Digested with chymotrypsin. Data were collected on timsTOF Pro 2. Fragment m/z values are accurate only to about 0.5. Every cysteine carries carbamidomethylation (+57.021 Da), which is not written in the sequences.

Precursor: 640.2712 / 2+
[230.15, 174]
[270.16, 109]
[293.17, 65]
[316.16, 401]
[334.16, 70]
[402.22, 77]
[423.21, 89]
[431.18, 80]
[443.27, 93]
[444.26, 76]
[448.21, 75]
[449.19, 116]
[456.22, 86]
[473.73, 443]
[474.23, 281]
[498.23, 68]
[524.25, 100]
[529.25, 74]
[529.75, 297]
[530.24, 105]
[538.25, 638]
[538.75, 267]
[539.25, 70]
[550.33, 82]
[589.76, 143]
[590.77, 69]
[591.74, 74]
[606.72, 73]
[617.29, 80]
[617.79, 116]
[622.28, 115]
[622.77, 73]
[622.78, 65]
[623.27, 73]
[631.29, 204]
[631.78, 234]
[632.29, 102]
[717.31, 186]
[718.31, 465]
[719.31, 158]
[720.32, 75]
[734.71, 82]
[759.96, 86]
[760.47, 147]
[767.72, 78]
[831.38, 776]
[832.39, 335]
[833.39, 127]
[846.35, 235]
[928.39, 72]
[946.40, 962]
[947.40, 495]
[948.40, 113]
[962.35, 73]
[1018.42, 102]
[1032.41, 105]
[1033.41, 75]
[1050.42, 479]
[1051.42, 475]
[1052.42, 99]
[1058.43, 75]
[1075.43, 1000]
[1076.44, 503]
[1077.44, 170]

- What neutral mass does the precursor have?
  Applying (m/z − 1.00728) × 2 yields 1278.528 Da.

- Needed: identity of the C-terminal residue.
  Tryptophan (W).

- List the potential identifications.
  TQGRCDIDEW
Certainty: very strong, 99%

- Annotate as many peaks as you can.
  230.15: b2; 270.16: b3-NH3; 316.16: y2-H2O; 334.16: y2; 431.18: y3-H2O; 443.27: b4; 449.19: y3; 473.73: b8 2+; 538.25: b9 2+; 589.76: y9 2+; 631.29: precursor-H2O 2+; 718.31: b6; 719.31: b6 M+1; 831.38: b7; 832.39: b7 M+1; 928.39: b8-H2O; 946.40: b8; 947.40: b8 M+1; 1032.41: y8-H2O; 1050.42: y8; 1058.43: b9-NH3; 1075.43: b9; 1076.44: b9 M+1

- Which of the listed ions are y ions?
  y2, y3, y8 and y9.

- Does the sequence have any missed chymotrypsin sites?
  Missed cleavages: none.